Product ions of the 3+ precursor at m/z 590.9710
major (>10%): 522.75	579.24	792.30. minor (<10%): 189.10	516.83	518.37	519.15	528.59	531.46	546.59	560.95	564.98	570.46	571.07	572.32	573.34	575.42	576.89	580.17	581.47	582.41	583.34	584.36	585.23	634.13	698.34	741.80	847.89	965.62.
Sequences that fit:
1. STTSQNTLAALVDHGQK (0.90)
Modifications: none
Formula: C73H123N23O28
Error: +0.2 ppm
Species: Rhizobium johnstonii
Precursor neutral mass: 1769.891 Da
Ion assignments:
698.34  y13++
741.80  y14++
792.30  y15++
528.59  y15+++
522.75  y15-NH3+++ or y15-H2O+++

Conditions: Organism(s): Rhizobium johnstonii 3841. The study compares the proteome of Rhizobium leguminosarum bv. viciae 3841 bacteroids isolated from pea root nodules with free-living cells, to support building a core metabolic model of bacteroid metabolism. Unlabelled bacteroids were mixed with 15N-labelled free-living cells in equal protein amounts (three replicates), separated by SDS-PAGE into gel slices, and each slice was analysed by LC-MS/MS. The proteins underwent trypsin digestion. Instrument: LTQ Orbitrap; fragmentation: CID. Fragment tolerance: 0.5 m/z.